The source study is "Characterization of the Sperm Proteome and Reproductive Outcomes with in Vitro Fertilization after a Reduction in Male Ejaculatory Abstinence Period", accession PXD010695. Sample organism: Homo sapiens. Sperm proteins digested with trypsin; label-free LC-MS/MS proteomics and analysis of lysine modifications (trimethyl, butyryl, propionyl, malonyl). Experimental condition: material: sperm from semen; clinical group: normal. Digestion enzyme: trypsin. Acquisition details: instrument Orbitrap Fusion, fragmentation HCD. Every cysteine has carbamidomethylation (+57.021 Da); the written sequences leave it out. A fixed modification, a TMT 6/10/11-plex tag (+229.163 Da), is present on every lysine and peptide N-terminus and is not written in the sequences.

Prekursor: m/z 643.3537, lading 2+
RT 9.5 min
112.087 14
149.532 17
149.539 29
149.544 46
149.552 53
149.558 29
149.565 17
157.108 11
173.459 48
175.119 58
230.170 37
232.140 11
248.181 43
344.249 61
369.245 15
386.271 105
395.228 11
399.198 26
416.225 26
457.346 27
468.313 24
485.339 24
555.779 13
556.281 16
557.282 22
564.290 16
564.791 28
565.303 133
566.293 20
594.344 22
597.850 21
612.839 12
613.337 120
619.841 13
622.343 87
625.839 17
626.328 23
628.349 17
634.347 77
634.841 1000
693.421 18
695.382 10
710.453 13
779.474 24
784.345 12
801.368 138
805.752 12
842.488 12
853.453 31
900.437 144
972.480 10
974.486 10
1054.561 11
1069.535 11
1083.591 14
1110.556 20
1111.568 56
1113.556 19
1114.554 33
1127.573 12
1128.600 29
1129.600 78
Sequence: RVPQCPSGR
Match confidence: 99%
Other candidates: none in contention
Mods: only the fixed ones
Intensity explained: 58%
Protein: Proteasomal ubiquitin receptor ADRM1 (ADRM1, Q16186)
Protein positions: 84-92
Neutral mass: 1284.693 Da
Residues whose order the peaks leave open: P3-Q4, P6-S7
Annotated peaks:
634.841 → precursor-NH3++
900.437 → y8+
801.368 → y7+
386.271 → b1+
634.347 → precursor-H2O++
175.119 → y1+
230.170 → cleaved tag
853.453 → b5-NH3+
457.346 → a2+
416.225 → y4+
399.198 → y4-NH3+
485.339 → b2+
468.313 → b2-NH3+
693.421 → b4-NH3+
112.087 → immonium R-NH3
710.453 → b4+
784.345 → y7-NH3+
232.140 → y2+
157.108 → y1-H2O+
1054.561 → b7+